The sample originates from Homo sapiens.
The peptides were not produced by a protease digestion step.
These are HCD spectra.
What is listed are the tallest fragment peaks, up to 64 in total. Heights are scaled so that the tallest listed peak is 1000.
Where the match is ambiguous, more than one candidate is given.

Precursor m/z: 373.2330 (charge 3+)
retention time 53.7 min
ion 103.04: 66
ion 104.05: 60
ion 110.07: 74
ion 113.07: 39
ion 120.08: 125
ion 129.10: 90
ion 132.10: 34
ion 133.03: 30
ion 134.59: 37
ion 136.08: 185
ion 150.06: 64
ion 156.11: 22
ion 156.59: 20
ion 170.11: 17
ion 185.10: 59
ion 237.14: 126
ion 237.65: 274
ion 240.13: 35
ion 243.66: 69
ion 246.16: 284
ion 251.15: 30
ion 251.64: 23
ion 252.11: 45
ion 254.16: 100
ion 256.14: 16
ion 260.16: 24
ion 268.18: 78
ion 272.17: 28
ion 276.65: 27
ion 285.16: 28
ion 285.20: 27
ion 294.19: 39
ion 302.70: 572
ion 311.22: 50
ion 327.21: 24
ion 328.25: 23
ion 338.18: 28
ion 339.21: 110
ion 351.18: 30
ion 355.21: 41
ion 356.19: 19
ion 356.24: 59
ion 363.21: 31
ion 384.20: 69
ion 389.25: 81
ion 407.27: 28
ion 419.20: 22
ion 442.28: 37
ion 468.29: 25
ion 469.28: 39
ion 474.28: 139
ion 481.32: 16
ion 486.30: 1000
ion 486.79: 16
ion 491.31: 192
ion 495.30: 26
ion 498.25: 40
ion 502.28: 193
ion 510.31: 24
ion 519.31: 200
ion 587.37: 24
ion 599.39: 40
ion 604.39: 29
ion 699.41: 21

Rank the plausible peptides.
KRAYIPRTL
Match confidence: firm
Other possibilities: none found

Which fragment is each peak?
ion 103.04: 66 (?)
ion 104.05: 60 (?)
ion 110.07: 74 (?)
ion 113.07: 39 (?)
ion 120.08: 125 (?)
ion 129.10: 90 (?)
ion 132.10: 34 (y1)
ion 133.03: 30 (?)
ion 134.59: 37 (b2-17^2+)
ion 136.08: 185 (Imm-Y)
ion 150.06: 64 (?)
ion 156.11: 22 (?)
ion 156.59: 20 (?)
ion 170.11: 17 (b3-17^2+)
ion 185.10: 59 (?)
ion 237.14: 126 (?)
ion 237.65: 274 (?)
ion 240.13: 35 (?)
ion 243.66: 69 (y4^2+)
ion 246.16: 284 (?)
ion 251.15: 30 (b4-18^2+)
ion 251.64: 23 (b4-17^2+)
ion 252.11: 45 (?)
ion 254.16: 100 (internal PR)
ion 256.14: 16 (?)
ion 260.16: 24 (b4^2+)
ion 268.18: 78 (b2-17)
ion 272.17: 28 (?)
ion 276.65: 27 (?)
ion 285.16: 28 (?)
ion 285.20: 27 (b2)
ion 294.19: 39 (?)
ion 302.70: 572 (?)
ion 311.22: 50 (?)
ion 327.21: 24 (?)
ion 328.25: 23 (a3)
ion 338.18: 28 (?)
ion 339.21: 110 (b3-17)
ion 351.18: 30 (?)
ion 355.21: 41 (internal PRT)
ion 356.19: 19 (?)
ion 356.24: 59 (b3)
ion 363.21: 31 (?)
ion 384.20: 69 (?)
ion 389.25: 81 (y3)
ion 407.27: 28 (?)
ion 419.20: 22 (?)
ion 442.28: 37 (?)
ion 468.29: 25 (y4-18)
ion 469.28: 39 (y4-17)
ion 474.28: 139 (?)
ion 481.32: 16 (?)
ion 486.30: 1000 (y4)
ion 486.79: 16 (y8-17^2+)
ion 491.31: 192 (a4)
ion 495.30: 26 (y8^2+)
ion 498.25: 40 (?)
ion 502.28: 193 (b4-17)
ion 510.31: 24 (?)
ion 519.31: 200 (b4)
ion 587.37: 24 (?)
ion 599.39: 40 (y5)
ion 604.39: 29 (?)
ion 699.41: 21 (?)

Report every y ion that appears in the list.
y1, y3, y4, y5 and y8.